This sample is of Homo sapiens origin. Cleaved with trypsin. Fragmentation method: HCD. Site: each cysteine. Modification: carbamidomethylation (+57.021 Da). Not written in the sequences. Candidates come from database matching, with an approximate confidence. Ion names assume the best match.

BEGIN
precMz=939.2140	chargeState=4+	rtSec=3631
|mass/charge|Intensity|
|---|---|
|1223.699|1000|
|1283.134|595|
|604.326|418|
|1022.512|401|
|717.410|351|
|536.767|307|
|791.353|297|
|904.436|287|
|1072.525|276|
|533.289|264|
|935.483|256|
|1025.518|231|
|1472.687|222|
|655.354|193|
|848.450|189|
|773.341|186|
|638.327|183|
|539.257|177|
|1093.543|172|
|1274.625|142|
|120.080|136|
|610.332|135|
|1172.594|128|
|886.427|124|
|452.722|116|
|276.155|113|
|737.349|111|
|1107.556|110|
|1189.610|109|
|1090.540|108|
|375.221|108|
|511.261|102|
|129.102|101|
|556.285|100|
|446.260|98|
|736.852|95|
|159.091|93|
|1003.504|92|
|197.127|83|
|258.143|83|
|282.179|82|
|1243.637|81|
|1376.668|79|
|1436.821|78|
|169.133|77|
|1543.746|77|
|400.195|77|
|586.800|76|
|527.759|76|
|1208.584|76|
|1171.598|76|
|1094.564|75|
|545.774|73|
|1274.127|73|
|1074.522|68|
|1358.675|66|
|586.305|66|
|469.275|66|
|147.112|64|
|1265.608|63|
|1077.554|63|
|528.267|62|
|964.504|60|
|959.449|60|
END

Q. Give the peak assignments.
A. 120.08: imm(F) | 129.10: y(1)-H2O | 147.11: y(1) | 169.13: int VP-CO | 197.13: int VP | 258.14: y(2)-H2O | 276.16: y(2) | 375.22: y(3) | 446.26: y(4) | 452.72: b(8) 2+ | 533.29: y(5) | 536.77: b(10)-H2O 2+ | 545.77: b(10) 2+ | 586.31: b(11)-H2O 2+ | 604.33: y(6) | 717.41: y(7) | 773.34: b(7)-H2O | 791.35: b(7) | 848.45: y(8) | 886.43: b(8)-H2O | 904.44: b(8) | 935.48: y(9) | 1003.50: b(9) | 1022.51: y(10) | 1072.53: b(10)-H2O | 1074.52: b(30) 3+ | 1090.54: b(10) | 1093.54: y(11) | 1107.56: b(20) 2+ | 1171.60: b(11)-H2O | 1189.61: b(11) | 1208.58: y(12) | 1274.13: y(24)-H2O 2+ | 1274.63: y(24)-H2O 2+ iso1 | 1283.13: y(24) 2+

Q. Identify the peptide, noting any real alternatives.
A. EDKEAFAIVSVPVSEIRDLDFANDASSMLASAVEK
Confidence: very high

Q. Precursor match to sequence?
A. Calculated m/z: 939.2186; error: -4.9 ppm.

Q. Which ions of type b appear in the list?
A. b7, b8, b9, b10, b11, b20 and b30.